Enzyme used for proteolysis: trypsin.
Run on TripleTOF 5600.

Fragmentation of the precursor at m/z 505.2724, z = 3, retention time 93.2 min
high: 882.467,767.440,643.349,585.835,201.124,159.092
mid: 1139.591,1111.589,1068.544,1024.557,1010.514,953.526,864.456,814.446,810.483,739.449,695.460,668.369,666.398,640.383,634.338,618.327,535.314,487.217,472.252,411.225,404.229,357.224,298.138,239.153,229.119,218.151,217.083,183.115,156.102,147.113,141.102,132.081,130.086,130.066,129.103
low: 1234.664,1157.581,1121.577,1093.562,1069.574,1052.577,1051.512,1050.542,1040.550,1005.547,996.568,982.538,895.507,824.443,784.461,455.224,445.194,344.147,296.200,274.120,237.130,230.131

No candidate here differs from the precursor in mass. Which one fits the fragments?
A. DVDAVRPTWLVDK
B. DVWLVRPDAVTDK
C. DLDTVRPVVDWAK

C, that is, DLDTVRPVVDWAK. Count of matched b and y ions: 1 for A, 1 for B and 11 for C.

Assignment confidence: confident
Assigned peaks: 643.35 is y11^2+; 201.12 is a2; 585.84 is y10^2+; 159.09 is imm(W); 404.23 is y3; 472.25 is DTVR internal; 229.12 is b2; 130.09 is y1-17; 129.10 is y1-18; 218.15 is y2; 411.23 is PVVD internal; 814.45 is y7; 147.11 is y1; 634.34 is y11-18^2+; 217.08 is DT internal; 535.31 is y9^2+; 953.53 is y8-17; 357.22 is TVR internal; 618.33 is y5; 445.19 is b4; 296.20 is PVV internal; 344.15 is b3; 1093.56 is b10-17